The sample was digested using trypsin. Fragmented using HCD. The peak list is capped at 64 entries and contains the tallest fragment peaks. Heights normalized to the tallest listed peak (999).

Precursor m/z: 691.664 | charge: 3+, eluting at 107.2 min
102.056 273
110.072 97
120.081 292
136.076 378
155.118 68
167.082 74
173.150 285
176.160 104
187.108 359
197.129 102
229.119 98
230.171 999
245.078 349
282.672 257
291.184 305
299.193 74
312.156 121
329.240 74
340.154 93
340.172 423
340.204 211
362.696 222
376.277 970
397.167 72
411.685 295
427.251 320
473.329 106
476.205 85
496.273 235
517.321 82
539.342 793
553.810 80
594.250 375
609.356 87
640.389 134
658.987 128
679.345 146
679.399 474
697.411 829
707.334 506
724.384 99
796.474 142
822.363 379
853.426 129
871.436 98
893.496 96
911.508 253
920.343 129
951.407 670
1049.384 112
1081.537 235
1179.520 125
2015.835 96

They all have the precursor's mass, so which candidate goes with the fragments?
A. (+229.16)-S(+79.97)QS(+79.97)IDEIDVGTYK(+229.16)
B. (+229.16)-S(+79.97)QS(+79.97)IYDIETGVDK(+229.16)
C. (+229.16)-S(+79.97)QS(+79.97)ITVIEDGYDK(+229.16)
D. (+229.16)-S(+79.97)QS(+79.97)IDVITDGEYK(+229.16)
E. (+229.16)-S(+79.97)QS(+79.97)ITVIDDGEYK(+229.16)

Chosen: A ((+229.16)-S(+79.97)QS(+79.97)IDEIDVGTYK(+229.16)).

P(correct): 99%
What each peak is: imm(E) = 102.056; imm(Y) = 136.076; internal ID = 229.119; cleaved tag = 230.171; internal DE = 245.078; y4-H2O++ = 340.204; y1 = 376.277; b1 = 397.167; b2-H3PO4 = 427.251; y2 = 539.342; b3-H3PO4 = 594.250; y3 = 640.389; y4-H2O = 679.399; y4 = 697.411; b4-H3PO4 = 707.334; y5 = 796.474; b5-H3PO4 = 822.363; y6-H2O = 893.496; y6 = 911.508; b5 = 920.343; b6-H3PO4 = 951.407; b6 = 1049.384; b8-H3PO4 = 1179.520